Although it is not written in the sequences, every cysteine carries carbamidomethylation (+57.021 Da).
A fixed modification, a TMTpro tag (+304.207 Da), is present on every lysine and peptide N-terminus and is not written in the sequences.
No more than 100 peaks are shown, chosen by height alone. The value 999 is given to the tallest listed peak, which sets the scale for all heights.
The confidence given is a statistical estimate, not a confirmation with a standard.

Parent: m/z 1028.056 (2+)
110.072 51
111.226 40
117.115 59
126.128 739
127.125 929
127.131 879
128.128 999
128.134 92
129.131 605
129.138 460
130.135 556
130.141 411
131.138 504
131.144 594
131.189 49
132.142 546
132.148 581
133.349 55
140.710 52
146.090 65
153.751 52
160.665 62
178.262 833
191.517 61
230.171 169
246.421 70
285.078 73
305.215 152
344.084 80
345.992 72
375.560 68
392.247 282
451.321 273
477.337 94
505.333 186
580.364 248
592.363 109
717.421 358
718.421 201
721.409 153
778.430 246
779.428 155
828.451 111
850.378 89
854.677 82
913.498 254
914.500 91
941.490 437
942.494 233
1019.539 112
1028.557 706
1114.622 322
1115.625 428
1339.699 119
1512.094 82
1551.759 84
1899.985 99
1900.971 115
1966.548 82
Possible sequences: {"SLSEGYPTAQHEK": "99%"}
PTMs: only the fixed ones
Matched intensity: 79%
Bond coverage: 9 of 12
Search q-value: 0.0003
Protein match: Very long-chain specific acyl-CoA dehydrogenase, mitochondrial (Acadvl, P50544)
Protein positions: 589-601
Observed mass: 2054.097 Da
Stretches of unproven order: P7-Q10
What each peak is:
imm(H) 110.072
reporter ion 126.128
reporter ion 127.125
reporter ion 127.131
reporter ion 128.128
reporter ion 128.134
reporter ion 129.131
reporter ion 129.138
reporter ion 130.135
reporter ion 130.141
reporter ion 131.138
reporter ion 131.144
reporter ion 132.142
reporter ion 132.148
cleaved tag 305.215
b1 392.247
y1 451.321
a2 477.337
b2 505.333
y2 580.364
b3 592.363
y3 717.421
y3 M+1 718.421
b4 721.409
b5 778.430
b5 M+1 779.428
y4-NH3 828.451
a6 913.498
a6 M+1 914.500
b6 941.490
b6 M+1 942.494
precursor-NH3(2+) 1019.539
y7 1114.622
y7 M+1 1115.625

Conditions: The sample analysed here came from Mus musculus. The study asks how mutant CHCHD10 drives metabolic rewiring and the mitochondrial integrated stress response in the heart before bioenergetic failure. Heart tissue from CHCHD10 knock-in mutant mice and wild-type controls was profiled by proteomics. Sample conditions: material: heart. Proteins were cut into peptides with trypsin. Mass spectrometer: Orbitrap Fusion Lumos. Fragmentation method: HCD.